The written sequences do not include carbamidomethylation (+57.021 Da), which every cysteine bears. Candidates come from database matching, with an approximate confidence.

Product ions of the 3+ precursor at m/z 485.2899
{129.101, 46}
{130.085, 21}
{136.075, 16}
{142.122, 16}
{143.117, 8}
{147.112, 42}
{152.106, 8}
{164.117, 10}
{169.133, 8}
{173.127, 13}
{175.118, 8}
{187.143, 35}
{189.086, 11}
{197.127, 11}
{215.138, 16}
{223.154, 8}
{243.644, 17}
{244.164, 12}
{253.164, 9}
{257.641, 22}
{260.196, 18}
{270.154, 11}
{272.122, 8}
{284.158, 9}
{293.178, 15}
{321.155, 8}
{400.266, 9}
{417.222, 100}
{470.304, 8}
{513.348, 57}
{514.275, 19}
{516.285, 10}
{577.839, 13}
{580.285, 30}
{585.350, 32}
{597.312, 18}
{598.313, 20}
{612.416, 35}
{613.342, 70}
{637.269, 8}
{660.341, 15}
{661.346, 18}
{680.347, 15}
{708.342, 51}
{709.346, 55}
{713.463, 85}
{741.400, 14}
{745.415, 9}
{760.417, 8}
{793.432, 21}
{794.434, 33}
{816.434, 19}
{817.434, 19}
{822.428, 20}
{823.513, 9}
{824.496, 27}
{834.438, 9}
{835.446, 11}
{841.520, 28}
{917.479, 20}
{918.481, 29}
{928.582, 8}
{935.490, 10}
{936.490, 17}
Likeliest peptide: [Acetyl]-ARFPVQTVIRPK
Probability correct: 0.85
Other possibilities: anything else [0.15]
Formula: C67H112N20O16
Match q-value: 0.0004
Precursor neutral mass: 1452.848 Da
Order not fixed by the main ion series: A1-R2
Ion assignments: y1-18 (129.101), y1-17 (130.085), y1 (147.112), int(PV-28) (169.133), int(PV) (197.127), y2 (244.164), b4^2 (257.641), b2 (270.154), y3 (400.266), b3 (417.222), int(TVIR) (470.304), y4 (513.348), b4 (514.275), a5 (585.350), y5 (612.416), b5 (613.342), y6 (713.463), b6 (741.400), y7-18 (823.513), y7-17 (824.496), y7 (841.520)

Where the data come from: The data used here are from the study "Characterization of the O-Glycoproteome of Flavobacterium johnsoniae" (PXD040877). Species of origin: Flavobacterium johnsoniae UW101. Recorded for this sample: strain: UW101; material: soluble fraction; extract: SDS-PAGE gel bands, trypsin digest. The protease used was trypsin. MS used: Orbitrap Fusion Lumos.